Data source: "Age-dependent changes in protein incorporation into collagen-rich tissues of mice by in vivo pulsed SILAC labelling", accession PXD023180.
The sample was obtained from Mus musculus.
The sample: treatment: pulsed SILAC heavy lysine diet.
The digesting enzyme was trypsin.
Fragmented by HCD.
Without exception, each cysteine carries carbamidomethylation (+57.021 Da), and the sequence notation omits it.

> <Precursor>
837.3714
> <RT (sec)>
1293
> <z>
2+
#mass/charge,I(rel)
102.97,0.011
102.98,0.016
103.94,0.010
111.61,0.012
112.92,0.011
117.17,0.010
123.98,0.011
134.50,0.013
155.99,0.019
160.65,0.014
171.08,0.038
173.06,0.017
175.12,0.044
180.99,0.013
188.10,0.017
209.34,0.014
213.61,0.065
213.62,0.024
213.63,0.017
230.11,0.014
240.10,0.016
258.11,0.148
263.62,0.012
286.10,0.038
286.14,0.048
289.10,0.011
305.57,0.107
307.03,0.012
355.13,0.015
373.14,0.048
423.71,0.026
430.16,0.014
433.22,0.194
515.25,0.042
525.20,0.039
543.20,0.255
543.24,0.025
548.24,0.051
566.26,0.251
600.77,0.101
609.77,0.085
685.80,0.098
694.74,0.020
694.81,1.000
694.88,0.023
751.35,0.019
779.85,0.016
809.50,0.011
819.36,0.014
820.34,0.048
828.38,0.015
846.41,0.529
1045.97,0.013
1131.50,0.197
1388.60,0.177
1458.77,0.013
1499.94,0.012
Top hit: DGIP[+15.9949]GSP[+15.9949]GDP[+15.9949]GKDGGSGR
Estimated probability: 75%
Precursor neutral mass: 1672.728 Da
Peak identities:
171.08 → int P[+15.9949]G
173.06 → b2
175.12 → y1
240.10 → int P[+15.9949]GS-H2O
258.11 → int P[+15.9949]GS
286.10 → int P[+15.9949]GD
286.14 → b3
373.14 → int SP[+15.9949]GD
423.71 → y9++
433.22 → y5
515.25 → a6
543.20 → int P[+15.9949]GSP[+15.9949]GD
543.24 → b6
548.24 → y6
566.26 → y12++
600.77 → y13-H2O++
609.77 → y13++
685.80 → y15-H2O++
694.81 → y15++
751.35 → y16++
779.85 → y17++
846.41 → y9
1131.50 → y12
1388.60 → y15